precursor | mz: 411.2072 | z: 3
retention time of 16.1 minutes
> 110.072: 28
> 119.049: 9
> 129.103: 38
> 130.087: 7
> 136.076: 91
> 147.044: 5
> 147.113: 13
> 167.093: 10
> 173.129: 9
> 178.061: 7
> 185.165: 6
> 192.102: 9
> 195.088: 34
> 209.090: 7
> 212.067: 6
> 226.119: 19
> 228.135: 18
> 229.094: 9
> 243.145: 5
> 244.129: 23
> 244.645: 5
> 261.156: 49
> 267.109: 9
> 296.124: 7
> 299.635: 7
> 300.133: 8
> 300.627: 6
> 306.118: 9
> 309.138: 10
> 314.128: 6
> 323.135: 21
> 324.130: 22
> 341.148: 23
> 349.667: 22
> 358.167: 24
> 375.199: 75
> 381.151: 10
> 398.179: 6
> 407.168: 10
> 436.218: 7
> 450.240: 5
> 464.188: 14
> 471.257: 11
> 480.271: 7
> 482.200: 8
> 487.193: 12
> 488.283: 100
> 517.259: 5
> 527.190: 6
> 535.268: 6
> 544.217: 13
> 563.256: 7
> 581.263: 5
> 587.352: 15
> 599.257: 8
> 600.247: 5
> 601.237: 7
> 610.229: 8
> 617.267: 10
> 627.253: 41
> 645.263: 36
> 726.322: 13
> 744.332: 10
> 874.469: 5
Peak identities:
  110.07 imm H
  129.10 y1-18
  130.09 y1-17
  136.08 imm Y
  147.11 y1
  167.09 GH-28 internal
  195.09 GH internal
  228.14 LN internal
  229.09 NN internal
  243.15 y2-18
  244.13 y2-17
  244.65 y4^2
  261.16 y2
  267.11 HE internal
  306.12 GHE-18 internal
  314.13 b6-18^2
  323.14 b6^2
  324.13 GHE internal
  375.20 y3
  381.15 GHEG internal
  471.26 y4-17
  487.19 b4
  488.28 y4
  544.22 b5
  587.35 y5
  617.27 a6
  627.25 b6-18
  645.26 b6
  726.32 b7-18
  744.33 b7
  874.47 y8
Possible identities:
- YGHEGTVLNNK | confident, 99%
Mods: none
Chemical formula: C53H82N16O18
Share of listed intensity explained: 71%
Backbone bonds with an ion: 8 of 10
Neutral mass: 1230.600 Da

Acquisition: Experimental condition: run type: standard. How were the ions fragmented? By HCD. Source: synthetic peptides.